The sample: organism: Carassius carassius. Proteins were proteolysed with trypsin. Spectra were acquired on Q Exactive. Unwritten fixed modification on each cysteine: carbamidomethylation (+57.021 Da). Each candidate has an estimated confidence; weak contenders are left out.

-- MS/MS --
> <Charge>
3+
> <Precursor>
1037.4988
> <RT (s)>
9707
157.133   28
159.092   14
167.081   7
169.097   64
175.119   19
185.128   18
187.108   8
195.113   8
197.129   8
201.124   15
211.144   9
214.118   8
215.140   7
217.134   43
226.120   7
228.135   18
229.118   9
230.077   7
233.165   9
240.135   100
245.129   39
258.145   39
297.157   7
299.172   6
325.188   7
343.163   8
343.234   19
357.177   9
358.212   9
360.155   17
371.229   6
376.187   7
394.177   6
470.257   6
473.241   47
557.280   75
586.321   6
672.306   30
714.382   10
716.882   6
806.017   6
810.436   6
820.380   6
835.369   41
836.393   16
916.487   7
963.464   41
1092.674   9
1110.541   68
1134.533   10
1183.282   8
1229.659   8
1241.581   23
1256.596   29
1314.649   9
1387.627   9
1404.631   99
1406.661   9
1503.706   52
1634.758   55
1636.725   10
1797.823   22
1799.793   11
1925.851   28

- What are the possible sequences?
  {"VSAINDPFIDLQYMVYMFKYDSTHGR": "very strong"}

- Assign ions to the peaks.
  * 157.133 = int(AI-CO)
* 169.097 = b2-H2O
* 175.119 = y1
* 185.128 = int(AI)
* 187.108 = b2
* 201.124 = int(ID-CO)
* 217.134 = int(PF-CO)
* 228.135 = int(IN)
* 229.118 = int(ID)
* 230.077 = int(ND)
* 240.135 = b3-H2O
* 245.129 = int(PF)
* 258.145 = b3
* 299.172 = int(AIN)
* 343.163 = int(IND)
* 343.234 = a4
* 357.177 = int(DLQ)
* 358.212 = int(PFI)
* 360.155 = int(DPF)
* 371.229 = b4
* 376.187 = int(FID)
* 394.177 = int(YMV)
* 473.241 = int(DPFI)
* 557.280 = y5
* 586.321 = int(PFIDL)
* 672.306 = y6
* 714.382 = int(PFIDLQ)
* 835.369 = y7
* 963.464 = y8
* 1110.541 = y9
* 1241.581 = y10
* 1404.631 = y11
* 1503.706 = y12
* 1634.758 = y13
* 1797.823 = y14

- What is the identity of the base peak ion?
  m/z 240.135 is assigned as b3-H2O, that is, the first 3 residues (VSA), charge 1+ after loss of water.